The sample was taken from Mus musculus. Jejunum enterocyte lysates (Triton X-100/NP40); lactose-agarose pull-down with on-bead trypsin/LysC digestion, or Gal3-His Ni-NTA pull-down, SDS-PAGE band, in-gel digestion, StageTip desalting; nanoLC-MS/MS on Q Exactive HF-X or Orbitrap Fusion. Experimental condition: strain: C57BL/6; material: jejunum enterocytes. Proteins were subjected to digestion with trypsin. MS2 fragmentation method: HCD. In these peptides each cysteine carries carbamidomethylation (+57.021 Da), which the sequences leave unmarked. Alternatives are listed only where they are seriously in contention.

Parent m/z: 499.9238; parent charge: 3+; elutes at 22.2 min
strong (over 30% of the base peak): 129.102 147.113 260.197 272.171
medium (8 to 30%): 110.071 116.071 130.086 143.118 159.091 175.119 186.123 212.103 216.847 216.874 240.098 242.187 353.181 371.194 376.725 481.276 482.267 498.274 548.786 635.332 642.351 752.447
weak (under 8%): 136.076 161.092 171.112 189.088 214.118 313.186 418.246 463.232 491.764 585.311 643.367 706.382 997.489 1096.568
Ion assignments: 110.071 is imm(H) | 136.076 is imm(Y) | 161.092 is a2 | 175.119 is y1 | 189.088 is b2 | 498.274 is y4 | 548.786 is y9²⁺ | 635.332 is y5 | 706.382 is y6 | 997.489 is y8 | 1096.568 is y9
Possible sequences: {"STNVVYQAHHVSR": "90%"}
Modifications: none
Error: +0.8 ppm